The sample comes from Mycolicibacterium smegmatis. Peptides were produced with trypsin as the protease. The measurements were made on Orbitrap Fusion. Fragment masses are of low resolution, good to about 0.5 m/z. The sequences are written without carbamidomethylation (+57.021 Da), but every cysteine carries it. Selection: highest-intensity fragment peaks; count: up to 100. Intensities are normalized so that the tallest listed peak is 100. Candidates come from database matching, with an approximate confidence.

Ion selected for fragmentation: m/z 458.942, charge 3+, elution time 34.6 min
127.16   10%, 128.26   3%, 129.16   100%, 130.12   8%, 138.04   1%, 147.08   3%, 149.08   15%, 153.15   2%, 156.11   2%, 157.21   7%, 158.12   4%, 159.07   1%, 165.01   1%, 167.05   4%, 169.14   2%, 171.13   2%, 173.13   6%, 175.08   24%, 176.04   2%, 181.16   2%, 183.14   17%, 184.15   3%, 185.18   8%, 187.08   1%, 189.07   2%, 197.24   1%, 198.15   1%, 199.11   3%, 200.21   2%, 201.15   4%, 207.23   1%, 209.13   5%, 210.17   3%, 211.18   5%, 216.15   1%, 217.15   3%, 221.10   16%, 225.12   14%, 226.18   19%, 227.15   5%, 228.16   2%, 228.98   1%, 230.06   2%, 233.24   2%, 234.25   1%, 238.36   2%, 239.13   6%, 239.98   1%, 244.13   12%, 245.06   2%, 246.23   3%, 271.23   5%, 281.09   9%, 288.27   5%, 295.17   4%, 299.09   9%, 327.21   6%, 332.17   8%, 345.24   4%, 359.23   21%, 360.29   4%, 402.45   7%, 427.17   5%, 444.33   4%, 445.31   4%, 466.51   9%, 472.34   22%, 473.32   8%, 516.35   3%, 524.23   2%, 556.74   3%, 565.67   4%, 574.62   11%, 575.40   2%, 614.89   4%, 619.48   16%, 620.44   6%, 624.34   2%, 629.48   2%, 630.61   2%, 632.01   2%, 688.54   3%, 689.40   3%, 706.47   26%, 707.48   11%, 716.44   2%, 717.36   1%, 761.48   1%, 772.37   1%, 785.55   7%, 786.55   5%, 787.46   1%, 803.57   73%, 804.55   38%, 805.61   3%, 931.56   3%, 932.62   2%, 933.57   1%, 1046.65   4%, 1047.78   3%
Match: KVTDKPSFIALR [very strong, 99%]
PTMs: none; Molecular formula: C63H107N17O17; Intensity explained: 43%; Cleavages seen: 10 of 11; Precursor neutral mass: 1373.804 Da; Order not fixed by the main ion series: K1-V2
Peak annotations: {"175.08": "y1", "211.18": "b2-NH3", "271.23": "y2-NH3", "288.27": "y2", "359.23": "y3", "360.29": "y3 13C", "402.45": "y7++", "444.33": "b4", "466.51": "y8++", "472.34": "y4", "473.32": "y4 13C", "574.62": "y10++", "619.48": "y5", "620.44": "y5 13C", "706.47": "y6", "707.48": "y6 13C", "785.55": "y7-H2O", "803.57": "y7", "804.55": "y7 13C", "931.56": "y8", "1046.65": "y9", "1047.78": "y9 13C"}